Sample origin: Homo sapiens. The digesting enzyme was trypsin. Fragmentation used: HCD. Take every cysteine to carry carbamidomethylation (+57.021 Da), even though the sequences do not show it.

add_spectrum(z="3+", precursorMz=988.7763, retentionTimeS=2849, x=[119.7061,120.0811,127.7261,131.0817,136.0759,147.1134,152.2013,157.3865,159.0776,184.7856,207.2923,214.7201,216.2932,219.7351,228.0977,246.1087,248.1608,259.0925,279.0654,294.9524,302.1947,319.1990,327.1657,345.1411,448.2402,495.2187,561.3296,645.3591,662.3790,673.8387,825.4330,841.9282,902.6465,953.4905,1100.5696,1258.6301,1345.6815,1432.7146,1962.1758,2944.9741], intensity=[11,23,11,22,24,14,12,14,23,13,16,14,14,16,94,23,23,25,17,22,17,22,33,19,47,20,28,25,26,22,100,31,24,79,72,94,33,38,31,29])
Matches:
1) SASVGAEEYMYDQTSSGTFQYTLEATK (prob. 99%)
Molecular formula: C128H190N30O49S | Error: +1.8 ppm | Intensity explained: 70% | Bond coverage: 14 of 26 | Species: Homo sapiens | Measured neutral mass: 2963.307 Da
Annotation: 120.0811 is F immonium; 131.0817 is a2; 136.0759 is Y immonium; 147.1134 is y1; 159.0776 is b2; 228.0977 is b3-18; 246.1087 is b3; 248.1608 is y2; 259.0925 is internal EE; 319.1990 is y3; 327.1657 is b4-18; 345.1411 is internal DQT; 448.2402 is y4; 561.3296 is y5; 662.3790 is y6; 825.4330 is y7; 953.4905 is y8; 1100.5696 is y9; 1258.6301 is y11; 1345.6815 is y12; 1432.7146 is y13